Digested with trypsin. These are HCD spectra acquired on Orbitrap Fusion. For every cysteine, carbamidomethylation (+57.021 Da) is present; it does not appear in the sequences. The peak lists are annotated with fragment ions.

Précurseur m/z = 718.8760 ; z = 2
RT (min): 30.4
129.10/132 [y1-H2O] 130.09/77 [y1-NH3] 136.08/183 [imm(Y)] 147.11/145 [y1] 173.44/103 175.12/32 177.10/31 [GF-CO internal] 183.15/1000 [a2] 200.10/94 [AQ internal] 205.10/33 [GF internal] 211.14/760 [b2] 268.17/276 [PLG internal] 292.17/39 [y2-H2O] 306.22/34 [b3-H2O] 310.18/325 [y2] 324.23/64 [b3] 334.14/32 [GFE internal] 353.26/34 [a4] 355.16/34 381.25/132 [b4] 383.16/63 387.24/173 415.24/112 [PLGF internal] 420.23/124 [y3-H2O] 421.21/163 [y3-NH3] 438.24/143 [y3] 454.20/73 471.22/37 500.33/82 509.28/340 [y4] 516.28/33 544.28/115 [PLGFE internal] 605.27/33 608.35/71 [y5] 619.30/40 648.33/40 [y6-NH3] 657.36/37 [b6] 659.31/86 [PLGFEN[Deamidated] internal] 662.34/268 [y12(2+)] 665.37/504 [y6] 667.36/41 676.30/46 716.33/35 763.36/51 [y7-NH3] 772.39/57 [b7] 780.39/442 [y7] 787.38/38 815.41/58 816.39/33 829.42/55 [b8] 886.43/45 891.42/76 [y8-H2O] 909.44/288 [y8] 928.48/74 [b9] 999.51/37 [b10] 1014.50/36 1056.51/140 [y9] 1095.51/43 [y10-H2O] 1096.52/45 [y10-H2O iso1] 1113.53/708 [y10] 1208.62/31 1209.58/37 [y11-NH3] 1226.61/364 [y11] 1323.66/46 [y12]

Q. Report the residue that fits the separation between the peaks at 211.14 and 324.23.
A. Delta = 113.09; match: leucine or isoleucine (L/I) (residue mass 113.08).

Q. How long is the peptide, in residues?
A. 13 residues in total.

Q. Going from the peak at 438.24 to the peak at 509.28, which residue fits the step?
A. The difference is 71.04, which corresponds to alanine (A), residue mass 71.04.

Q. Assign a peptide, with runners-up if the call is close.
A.
- LPLGFEN[Deamidated]GVAQYK (confidence 99%)

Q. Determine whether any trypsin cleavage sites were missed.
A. None were missed.

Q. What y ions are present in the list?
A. y1, y2, y3, y4, y5, y6, y7, y8, y9, y10, y11 and y12.

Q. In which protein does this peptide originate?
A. Cyclically-permuted mutarotase family protein (HMPREF0397_0509, D5RBC4), residues 157 to 169.